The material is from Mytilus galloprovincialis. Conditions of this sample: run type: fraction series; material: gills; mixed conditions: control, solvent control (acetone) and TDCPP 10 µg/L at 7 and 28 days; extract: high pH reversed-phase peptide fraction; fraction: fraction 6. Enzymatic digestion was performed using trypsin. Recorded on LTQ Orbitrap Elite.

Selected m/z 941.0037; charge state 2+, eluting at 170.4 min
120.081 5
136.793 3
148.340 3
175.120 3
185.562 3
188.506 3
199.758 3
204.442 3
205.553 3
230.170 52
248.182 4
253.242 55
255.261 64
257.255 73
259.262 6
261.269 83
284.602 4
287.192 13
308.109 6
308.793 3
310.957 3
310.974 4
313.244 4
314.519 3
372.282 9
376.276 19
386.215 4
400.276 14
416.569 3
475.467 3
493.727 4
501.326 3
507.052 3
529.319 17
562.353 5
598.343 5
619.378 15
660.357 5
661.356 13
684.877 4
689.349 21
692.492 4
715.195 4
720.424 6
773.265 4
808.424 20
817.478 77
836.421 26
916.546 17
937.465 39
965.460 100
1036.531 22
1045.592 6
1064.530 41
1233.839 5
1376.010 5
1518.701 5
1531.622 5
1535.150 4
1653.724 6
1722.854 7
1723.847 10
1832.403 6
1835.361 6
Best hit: [TMT6plex]-GLEC[Carbamidomethyl]FEVPTGWK[TMT6plex] [99%]
Elemental formula: C81[13C]8H135N17[15N]2O23S | Mass error: +1.1 ppm | Matched intensity: 56% | Bonds covered: 11 of 11 | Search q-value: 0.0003 | Protein's organism: Mytilus galloprovincialis | Precursor neutral mass: 1879.993 Da | Order not fixed by the main ion series: none
Ions assigned: 965.460 (b6), 817.478 (y5), 230.170 (cleaved tag), 1064.530 (b7), 937.465 (a6), 836.421 (b5), 1036.531 (a7), 689.349 (b4), 808.424 (a5), 376.276 (y1), 916.546 (y6), 529.319 (b3), 619.378 (y3), 400.276 (b2), 661.356 (a4), 287.192 (b1), 372.282 (a2), 308.109 (internal C[Carbamidomethyl]F), 720.424 (y4), 1045.592 (y7), 562.353 (y2), 120.081 (F immonium), 501.326 (a3)